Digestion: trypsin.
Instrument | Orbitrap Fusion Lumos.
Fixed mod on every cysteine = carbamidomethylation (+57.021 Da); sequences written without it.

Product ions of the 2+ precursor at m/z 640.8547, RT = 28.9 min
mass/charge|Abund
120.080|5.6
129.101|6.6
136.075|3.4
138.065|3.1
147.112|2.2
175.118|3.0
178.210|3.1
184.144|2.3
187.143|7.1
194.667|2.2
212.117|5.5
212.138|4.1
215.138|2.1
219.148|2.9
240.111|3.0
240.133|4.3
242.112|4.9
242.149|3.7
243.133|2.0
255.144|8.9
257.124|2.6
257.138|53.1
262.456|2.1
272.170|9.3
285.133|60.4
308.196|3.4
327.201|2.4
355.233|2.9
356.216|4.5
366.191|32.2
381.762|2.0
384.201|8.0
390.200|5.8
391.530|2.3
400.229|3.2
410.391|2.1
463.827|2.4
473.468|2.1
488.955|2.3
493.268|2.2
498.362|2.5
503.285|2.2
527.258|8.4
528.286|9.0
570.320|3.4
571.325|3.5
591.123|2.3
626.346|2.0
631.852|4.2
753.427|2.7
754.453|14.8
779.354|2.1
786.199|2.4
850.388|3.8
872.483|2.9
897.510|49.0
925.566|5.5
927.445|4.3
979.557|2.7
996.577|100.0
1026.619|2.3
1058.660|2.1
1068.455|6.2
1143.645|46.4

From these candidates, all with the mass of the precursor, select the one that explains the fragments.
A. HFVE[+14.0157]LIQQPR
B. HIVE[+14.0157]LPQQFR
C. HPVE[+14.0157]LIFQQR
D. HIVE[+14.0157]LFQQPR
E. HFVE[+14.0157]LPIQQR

Which one? A, HFVE[+14.0157]LIQQPR. Compare the matched b and y ions: 12 for A, 3 for B, 2 for C, 7 for D and 8 for E.

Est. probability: 0.90
Matched peaks:
120.080  immonium F
175.118  y1
215.138  VE[+14.0157]-28 internal
242.149  IQ internal
243.133  VE[+14.0157] internal
255.144  y2-17
257.124  QQ internal
257.138  a2
272.170  y2
285.133  b2
355.233  LIQ internal
356.216  VE[+14.0157]L internal
366.191  b3-18
384.201  b3
390.200  FVE[+14.0157] internal
400.229  y3
503.285  FVE[+14.0157]L internal
527.258  b4
528.286  y4
631.852  precursor-18(2+)
753.427  b6
754.453  y6
897.510  y7
979.557  y8-17
996.577  y8
1143.645  y9